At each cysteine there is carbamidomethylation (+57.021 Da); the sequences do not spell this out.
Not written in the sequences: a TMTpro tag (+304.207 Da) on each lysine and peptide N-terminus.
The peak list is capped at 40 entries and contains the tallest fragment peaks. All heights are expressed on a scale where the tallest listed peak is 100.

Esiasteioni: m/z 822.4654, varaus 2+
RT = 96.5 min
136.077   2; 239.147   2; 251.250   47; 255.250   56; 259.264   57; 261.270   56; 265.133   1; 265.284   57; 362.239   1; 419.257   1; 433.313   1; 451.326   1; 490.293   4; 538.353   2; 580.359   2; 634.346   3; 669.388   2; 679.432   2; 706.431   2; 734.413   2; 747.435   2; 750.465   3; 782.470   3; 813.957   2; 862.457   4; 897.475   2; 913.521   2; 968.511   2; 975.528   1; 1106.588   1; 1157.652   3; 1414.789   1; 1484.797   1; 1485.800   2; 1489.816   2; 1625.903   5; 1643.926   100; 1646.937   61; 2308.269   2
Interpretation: NSQLDLMSK (confidence 90%)
Mods: only the fixed ones; Chemical formula: C58[13C]14H124N14[15N]4O22S; Calculated mass: 1642.9209 Da; Share of listed intensity explained: 25%; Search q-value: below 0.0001; Protein: Acylglycerol kinase, mitochondrial (Agk, G3HGK7); Neutral mass: 1642.916 Da; Residues whose order the peaks leave open: S2-Q3
Annotation: 451.326 y1, 538.353 y2, 669.388 y3, 782.470 y4, 419.257 b1, 634.346 b3, 747.435 b4, 862.457 b5, 975.528 b6, 1106.588 b7, 813.957 parent-17(2+), 1643.926 parent

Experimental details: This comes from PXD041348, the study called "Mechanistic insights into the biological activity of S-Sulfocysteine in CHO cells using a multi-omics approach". organism=Cricetulus griseus. Enzymatic digestion was performed using trypsin. Instrument | timsTOF Pro.